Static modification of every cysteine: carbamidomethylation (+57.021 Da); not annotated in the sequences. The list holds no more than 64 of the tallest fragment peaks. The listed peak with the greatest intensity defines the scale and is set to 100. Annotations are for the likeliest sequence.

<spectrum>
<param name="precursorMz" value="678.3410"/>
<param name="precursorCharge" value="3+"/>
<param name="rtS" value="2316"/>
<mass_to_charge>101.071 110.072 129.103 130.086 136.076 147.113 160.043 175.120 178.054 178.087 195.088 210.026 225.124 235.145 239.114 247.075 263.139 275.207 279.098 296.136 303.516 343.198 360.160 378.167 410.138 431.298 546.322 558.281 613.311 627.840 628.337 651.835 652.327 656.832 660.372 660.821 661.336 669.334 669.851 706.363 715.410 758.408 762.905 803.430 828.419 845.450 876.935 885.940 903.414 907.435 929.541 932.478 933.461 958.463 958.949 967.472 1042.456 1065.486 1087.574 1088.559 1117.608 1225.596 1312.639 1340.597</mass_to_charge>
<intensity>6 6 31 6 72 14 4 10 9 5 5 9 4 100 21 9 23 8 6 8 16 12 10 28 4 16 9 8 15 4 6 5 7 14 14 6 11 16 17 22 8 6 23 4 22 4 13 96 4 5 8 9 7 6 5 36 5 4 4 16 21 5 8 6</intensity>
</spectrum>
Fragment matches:
y1 +K 147.11
y2 +K 275.21
y4 +GV 431.30
y5 +N[Deamidated] 546.32
y7 +EQ 803.43
y8 +E 932.48
y10 +GV 1088.56
y11^2+ +H 613.31
y12 +S 1312.64
y12^2+ 656.83
y13^2+ +V 706.36
y14^2+ +I 762.91
y15^2+ +M 828.42
y16^2+ +D 885.94
y17^2+ +Y 967.47
b2 +VY 263.14
b3 +D 378.17
y1-H2O 129.10
y1-NH3 130.09
y16-H2O^2+ 876.94
y17-H2O^2+ 958.46
y17-NH3^2+ 958.95
b3-H2O 360.16
a2 235.15
int(HG) 195.09
int(DM) 247.08
int(YD) 279.10
int(YDM) 410.14
immonium Q 101.07
immonium H 110.07
immonium Y 136.08
Proposed peptide: VYDMIVSHGVEEQN[Deamidated]GVKK
Posterior probability: 98%
Not ruled out: none
PTMs: deamidation on N14 | Intensity explained: 70% | Order not fixed by the main ion series: G9-V10, E12-Q13, G15-V16

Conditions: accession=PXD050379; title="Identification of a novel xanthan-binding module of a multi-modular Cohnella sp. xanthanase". The sample analysed here came from Cohnella sp. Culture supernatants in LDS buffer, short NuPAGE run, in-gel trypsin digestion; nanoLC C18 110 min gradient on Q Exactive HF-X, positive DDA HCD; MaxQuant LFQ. Experimental condition: strain: 56 VKM B-36720; genome: JAZDQE000000000; material: culture supernatant (secretome); extract: in-gel tryptic digest. The sample was digested using trypsin. Method used for fragmentation: HCD.